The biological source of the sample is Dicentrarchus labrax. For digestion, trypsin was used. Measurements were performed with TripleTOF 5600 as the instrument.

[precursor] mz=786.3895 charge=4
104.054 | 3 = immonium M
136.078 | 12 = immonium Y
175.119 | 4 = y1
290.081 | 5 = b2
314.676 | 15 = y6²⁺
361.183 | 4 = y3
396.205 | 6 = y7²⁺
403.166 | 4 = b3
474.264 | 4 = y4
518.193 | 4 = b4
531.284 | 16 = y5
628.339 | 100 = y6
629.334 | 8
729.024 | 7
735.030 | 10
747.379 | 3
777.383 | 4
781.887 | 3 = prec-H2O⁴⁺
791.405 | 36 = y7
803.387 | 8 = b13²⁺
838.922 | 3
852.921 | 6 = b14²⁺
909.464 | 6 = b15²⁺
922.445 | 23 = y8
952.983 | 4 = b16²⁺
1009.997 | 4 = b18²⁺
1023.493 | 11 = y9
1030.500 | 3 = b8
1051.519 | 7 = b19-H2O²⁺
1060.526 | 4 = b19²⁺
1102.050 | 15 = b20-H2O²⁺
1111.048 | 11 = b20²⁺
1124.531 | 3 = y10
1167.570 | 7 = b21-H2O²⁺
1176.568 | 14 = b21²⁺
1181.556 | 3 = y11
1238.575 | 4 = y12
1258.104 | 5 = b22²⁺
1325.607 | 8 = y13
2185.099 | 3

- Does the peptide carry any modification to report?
  Yes, list propionamide on C1.

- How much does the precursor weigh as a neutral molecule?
  The value is 3141.529 Da, the product of (m/z − 1.00728) and 4.

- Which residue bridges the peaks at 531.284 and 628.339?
  The peaks are 97.055 apart, matching proline (P) with residue mass 97.053.

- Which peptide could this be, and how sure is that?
  - C[Propionamide]DIDIRKDLYANNVLSGGTTMYPGIADR | 99%